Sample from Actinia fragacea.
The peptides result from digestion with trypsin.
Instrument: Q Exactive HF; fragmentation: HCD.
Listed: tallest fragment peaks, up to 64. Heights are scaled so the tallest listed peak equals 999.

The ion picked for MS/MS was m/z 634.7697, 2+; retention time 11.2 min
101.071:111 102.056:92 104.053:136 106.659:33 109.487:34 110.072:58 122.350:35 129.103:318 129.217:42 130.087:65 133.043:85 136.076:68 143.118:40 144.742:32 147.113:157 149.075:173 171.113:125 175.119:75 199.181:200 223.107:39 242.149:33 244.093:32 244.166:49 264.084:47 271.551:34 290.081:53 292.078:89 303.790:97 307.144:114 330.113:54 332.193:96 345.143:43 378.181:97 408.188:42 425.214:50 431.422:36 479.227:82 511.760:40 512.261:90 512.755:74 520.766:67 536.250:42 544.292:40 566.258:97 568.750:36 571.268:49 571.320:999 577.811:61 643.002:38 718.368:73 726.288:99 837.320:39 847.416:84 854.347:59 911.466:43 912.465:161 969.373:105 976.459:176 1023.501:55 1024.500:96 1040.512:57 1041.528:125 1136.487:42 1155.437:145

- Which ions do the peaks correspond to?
  147.113 (y1 +K), 307.144 (y2 +C[+57.0215]), 378.181 (y3 +A), 479.227 (y4 +T), 566.258 (y5 +S), 726.288 (y6 +C[+57.0215]), 854.347 (y7 +Q), 969.373 (y8 +D), 1155.437 (y10 +GE), 171.113 (b2 +LG), 129.103 (y1-H2O), 130.087 (y1-NH3), 837.320 (y7-NH3), 143.118 (a2), 101.071 (imm(Q)), 102.056 (imm(E)), 133.043 (imm(C(cam)))

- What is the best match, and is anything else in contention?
  LGEDQC[+57.0215]STAC[+57.0215]K, probability 99%

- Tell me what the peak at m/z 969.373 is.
  The peak at m/z 969.373 is assigned to y8, which represents the last 8 residues (DQCSTACK), charge 1+.